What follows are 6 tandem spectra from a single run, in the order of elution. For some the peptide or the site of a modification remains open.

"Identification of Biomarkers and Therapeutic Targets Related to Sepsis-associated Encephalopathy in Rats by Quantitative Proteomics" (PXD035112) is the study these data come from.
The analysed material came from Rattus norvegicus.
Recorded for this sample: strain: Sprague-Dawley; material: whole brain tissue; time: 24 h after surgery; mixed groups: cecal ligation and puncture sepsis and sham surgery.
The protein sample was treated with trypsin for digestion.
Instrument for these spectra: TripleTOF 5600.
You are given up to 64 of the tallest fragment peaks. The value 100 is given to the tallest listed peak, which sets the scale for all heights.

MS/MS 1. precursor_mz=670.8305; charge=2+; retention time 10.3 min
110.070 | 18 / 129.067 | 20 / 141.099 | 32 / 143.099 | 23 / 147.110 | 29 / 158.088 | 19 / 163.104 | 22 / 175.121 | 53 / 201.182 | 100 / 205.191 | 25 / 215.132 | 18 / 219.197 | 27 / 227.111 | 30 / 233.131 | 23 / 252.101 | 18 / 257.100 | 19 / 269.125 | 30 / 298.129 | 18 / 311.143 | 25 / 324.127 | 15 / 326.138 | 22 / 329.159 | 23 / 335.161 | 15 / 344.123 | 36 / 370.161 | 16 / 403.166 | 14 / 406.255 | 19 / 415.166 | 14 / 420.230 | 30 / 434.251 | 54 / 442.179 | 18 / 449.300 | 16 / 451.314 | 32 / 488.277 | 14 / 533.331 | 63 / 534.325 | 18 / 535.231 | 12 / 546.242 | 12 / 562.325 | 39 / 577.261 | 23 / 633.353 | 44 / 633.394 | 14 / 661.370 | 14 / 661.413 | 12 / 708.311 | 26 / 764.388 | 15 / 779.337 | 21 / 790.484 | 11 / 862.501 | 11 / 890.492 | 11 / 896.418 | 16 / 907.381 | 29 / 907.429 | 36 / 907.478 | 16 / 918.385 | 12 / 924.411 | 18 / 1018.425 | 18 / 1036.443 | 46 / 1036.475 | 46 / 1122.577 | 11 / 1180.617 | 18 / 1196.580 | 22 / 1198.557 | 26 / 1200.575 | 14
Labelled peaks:
| m/z | ion |
|---|---|
| 175.121 | y1 |
| 708.311 | y5 |
| 907.429 | y7 |
| 434.251 | b1 |
| 562.325 | b2 |
| 633.353 | b3 |
| 764.388 | b4 |
| 924.411 | b5 |
| 907.381 | b5-NH3 |
| 406.255 | a1 |
| 534.325 | a2 |
| 403.166 | int. C(+57.02)LE |
Best match: (+304.21)-EQAMC(+57.02)LER
P(correct): 98%

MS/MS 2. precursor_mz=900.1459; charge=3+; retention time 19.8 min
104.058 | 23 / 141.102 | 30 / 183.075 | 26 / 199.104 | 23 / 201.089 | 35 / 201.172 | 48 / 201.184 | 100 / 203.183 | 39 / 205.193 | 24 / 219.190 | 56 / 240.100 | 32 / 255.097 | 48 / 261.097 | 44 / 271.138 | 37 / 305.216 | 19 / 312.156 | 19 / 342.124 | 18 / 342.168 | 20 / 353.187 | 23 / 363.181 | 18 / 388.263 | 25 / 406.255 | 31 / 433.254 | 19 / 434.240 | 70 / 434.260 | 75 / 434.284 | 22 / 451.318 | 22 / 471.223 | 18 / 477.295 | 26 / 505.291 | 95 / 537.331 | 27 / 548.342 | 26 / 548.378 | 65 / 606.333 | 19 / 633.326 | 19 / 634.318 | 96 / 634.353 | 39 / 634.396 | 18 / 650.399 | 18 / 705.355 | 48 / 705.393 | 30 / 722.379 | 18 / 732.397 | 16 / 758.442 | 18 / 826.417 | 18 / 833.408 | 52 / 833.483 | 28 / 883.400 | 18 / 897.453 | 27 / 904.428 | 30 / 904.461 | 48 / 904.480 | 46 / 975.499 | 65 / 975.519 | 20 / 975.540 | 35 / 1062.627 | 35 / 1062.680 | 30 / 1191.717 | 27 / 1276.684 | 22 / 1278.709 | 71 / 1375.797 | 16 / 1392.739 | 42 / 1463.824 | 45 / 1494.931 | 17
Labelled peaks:
| m/z | ion |
|---|---|
| 451.318 | y1 |
| 548.378 | y2 |
| 1191.717 | y8 |
| 1278.709 | y9 |
| 1463.824 | y11 |
| 732.397 | y11^2 |
| 434.260 | b1 |
| 505.291 | b2 |
| 904.461 | b6 |
| 975.499 | b7 |
| 434.284 | y1-NH3 |
| 406.255 | a1 |
| 477.295 | a2 |
| 606.333 | a3 |
| 271.138 | int. AQA |
Best match: (+304.21)-EAEAQAAMEANSEGSLTRPK(+304.21)
P(correct): 90%

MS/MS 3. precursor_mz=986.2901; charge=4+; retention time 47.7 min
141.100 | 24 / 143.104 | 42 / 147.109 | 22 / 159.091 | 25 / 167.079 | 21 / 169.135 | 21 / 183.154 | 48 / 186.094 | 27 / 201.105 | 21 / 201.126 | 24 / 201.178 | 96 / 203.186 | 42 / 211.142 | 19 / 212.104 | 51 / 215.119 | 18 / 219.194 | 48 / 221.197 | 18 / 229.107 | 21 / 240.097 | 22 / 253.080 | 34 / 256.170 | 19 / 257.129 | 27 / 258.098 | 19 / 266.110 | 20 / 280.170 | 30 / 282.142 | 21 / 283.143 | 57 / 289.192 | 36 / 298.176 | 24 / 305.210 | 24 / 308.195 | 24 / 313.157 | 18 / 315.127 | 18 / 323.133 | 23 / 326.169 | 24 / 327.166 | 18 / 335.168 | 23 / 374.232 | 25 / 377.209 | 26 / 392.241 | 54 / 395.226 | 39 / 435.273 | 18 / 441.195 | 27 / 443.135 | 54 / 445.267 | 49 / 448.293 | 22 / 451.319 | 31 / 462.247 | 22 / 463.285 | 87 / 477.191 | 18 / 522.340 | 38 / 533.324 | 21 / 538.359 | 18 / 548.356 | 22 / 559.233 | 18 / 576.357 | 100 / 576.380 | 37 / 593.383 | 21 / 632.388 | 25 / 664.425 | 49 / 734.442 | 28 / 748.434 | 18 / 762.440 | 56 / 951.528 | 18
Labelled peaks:
| m/z | ion |
|---|---|
| 451.319 | y1 |
| 538.359 | y2 |
| 951.528 | y6 |
| 392.241 | b1 |
| 463.285 | b2 |
| 576.357 | b3 |
| 762.440 | b4 |
| 748.434 | y4-NH3 |
| 374.232 | y4-H2O^2 |
| 445.267 | b2-H2O |
| 734.442 | a4 |
| 298.176 | int. PLS |
| 308.195 | int. PPL |
| 315.127 | int. GEQ |
| 395.226 | int. PPLS |
| 159.091 | immonium W |
| 305.210 | whole tag |
Best match: (+304.21)-SALWPMQSDEPPLSVAPTTPNAPVVTGEQVSK(+304.21)
P(correct): 60%
Could also be: something unlisted, 40%

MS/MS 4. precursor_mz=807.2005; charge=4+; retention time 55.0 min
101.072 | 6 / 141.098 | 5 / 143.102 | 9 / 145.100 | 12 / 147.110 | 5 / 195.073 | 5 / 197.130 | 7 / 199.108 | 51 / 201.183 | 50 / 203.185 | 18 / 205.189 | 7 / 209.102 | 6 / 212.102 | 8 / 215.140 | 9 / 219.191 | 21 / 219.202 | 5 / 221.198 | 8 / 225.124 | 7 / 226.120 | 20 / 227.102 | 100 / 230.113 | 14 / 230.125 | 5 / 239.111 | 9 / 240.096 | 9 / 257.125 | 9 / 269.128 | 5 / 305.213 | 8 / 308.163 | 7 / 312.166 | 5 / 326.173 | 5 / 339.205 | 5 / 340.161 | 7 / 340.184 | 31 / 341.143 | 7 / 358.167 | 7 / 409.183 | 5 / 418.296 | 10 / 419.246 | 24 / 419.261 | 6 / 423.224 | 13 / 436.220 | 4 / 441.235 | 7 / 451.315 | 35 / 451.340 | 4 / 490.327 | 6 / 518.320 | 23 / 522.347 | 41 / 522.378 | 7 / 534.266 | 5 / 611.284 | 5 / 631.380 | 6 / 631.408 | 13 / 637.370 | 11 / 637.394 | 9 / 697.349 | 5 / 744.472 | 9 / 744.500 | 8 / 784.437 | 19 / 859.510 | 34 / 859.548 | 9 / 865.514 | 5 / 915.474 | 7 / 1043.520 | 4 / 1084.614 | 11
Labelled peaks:
| m/z | ion |
|---|---|
| 451.315 | y1 |
| 865.514 | y5 |
| 419.261 | b1 |
| 518.320 | b2 |
| 631.408 | b3 |
| 744.500 | b4 |
| 859.510 | b5 |
| 1084.614 | b7 |
| 490.327 | a2 |
| 305.213 | whole tag |
Best match: (+304.21)-NVLLDPQLVPGGGASEMAVAHALTEK(+304.21)
P(correct): 90%

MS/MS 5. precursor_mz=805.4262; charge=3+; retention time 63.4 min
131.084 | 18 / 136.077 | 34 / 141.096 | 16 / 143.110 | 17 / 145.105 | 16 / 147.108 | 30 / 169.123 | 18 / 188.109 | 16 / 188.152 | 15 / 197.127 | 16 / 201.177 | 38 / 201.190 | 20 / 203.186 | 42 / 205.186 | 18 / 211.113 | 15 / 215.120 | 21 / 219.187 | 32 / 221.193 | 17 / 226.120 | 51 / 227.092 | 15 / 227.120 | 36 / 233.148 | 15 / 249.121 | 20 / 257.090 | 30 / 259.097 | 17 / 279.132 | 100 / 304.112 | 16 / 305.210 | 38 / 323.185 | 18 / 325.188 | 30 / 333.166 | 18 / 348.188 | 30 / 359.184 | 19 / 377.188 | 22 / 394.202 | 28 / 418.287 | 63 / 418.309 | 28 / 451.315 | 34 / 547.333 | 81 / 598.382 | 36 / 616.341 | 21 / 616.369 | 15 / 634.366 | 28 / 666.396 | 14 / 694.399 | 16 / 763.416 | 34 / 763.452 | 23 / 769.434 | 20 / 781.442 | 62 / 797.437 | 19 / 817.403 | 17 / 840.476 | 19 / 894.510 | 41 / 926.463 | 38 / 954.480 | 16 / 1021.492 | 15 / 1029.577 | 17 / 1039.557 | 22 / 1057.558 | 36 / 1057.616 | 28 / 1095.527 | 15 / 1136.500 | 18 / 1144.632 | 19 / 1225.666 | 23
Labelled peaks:
| m/z | ion |
|---|---|
| 451.315 | y1 |
| 598.382 | y2 |
| 1029.577 | y6 |
| 418.287 | b1 |
| 547.333 | b2 |
| 634.366 | b3 |
| 797.437 | b4 |
| 926.463 | b5 |
| 1039.557 | b6 |
| 616.369 | b3-H2O |
| 769.434 | a4 |
| 136.077 | immonium Y |
| 305.210 | whole tag |
Best match: (+304.21)-LESYEITMNGFNLFK(+304.21)
P(correct): 99%

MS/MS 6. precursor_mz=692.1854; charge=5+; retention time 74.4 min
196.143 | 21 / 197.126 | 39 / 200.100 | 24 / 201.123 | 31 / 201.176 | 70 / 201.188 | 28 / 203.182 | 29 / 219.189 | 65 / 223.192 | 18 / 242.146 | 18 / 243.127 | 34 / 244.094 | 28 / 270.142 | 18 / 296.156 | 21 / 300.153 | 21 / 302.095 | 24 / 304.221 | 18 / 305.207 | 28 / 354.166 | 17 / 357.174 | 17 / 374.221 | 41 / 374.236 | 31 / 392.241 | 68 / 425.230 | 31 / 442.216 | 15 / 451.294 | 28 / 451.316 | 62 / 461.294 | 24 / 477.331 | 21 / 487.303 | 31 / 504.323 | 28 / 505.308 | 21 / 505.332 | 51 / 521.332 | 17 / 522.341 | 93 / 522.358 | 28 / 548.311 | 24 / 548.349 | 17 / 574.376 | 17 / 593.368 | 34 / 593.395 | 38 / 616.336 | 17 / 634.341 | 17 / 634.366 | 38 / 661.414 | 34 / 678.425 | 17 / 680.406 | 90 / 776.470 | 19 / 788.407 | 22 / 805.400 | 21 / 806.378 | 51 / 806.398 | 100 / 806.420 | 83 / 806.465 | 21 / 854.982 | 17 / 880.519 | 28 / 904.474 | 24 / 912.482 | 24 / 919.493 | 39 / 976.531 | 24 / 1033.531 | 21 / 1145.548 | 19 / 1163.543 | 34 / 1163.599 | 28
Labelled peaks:
| m/z | ion |
|---|---|
| 451.316 | y1 |
| 522.358 | y2 |
| 593.395 | y3 |
| 392.241 | b1 |
| 505.332 | b2 |
| 634.366 | b3 |
| 806.420 | b5 |
| 919.493 | b6 |
| 854.982 | b10^2 |
| 912.482 | b11^2 |
| 976.531 | b12^2 |
| 776.470 | y5-NH3 |
| 788.407 | b5-H2O |
| 1145.548 | b8-H2O |
| 477.331 | a2 |
| 300.153 | int. LEG |
| 357.174 | int. DQI |
| 661.414 | int. DLK(+304.21) |
Best match: (+304.21)-SLEGDLEDLK(+304.21)DQIAQLEASLSAAK(+304.21)
P(correct): 90%